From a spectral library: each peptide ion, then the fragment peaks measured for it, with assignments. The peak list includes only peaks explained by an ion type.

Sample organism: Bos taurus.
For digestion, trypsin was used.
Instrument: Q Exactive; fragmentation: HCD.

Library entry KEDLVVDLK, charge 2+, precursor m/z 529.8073
147.1127 [69] <y1>,
240.1341 [20] <b2-H2O>,
258.1438 [38] <b2>,
260.1971 [100] <y2>,
521.2921 [26] <parent-NH3++>,
585.3228 [13] <b5>,
799.4249 [46] <b7>,
801.4666 [30] <y7>,
930.5074 [36] <y8>
How sure: firm

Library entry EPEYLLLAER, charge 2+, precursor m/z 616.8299
175.1191 [100] <y1>,
209.0915 [20] <b2-H2O>,
338.1348 [64] <b3-H2O>,
375.1992 [30] <y3>,
488.2807 [54] <y4>,
501.1968 [32] <b4-H2O>,
601.3678 [97] <y5>,
614.2780 [24] <b5-H2O>,
714.4522 [58] <y6>
How sure: firm